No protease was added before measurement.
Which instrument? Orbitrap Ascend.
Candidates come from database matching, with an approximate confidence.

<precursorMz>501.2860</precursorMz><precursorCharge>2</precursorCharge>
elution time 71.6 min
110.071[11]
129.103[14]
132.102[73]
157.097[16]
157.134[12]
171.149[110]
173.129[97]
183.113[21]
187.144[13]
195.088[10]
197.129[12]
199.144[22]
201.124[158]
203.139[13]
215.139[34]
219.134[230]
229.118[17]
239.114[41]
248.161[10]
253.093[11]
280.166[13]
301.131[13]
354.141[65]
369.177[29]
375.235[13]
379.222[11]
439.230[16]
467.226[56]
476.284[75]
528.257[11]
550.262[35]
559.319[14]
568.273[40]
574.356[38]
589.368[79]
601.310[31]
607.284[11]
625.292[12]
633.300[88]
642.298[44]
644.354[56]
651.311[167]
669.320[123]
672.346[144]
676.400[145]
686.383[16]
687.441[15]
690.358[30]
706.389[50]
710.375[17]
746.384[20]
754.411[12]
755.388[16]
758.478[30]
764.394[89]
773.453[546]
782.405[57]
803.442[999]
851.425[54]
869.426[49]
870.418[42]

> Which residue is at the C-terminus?
Arginine, i.e. R.

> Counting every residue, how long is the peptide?
Length: 9 residues.

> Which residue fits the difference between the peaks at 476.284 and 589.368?
Taking the difference yields 113.084, in agreement with leucine or isoleucine (L/I), residue mass 113.084.

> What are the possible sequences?
DLPSITISR
Reliability: near certain

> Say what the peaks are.
201.124 (a2+), 229.118 (b2+), 375.235 (y3+), 476.284 (y4+), 589.368 (y5+), 676.400 (y6+), 773.453 (y7+)
Probable co-eluting peptide: THDITTISI (2+, m/z 500.77): 132.102 (y1+), 219.134 (y2+), 239.114 (b2+), 354.141 (b3+), 467.226 (b4+), 568.273 (b5+), 669.320 (b6+), 782.405 (b7+)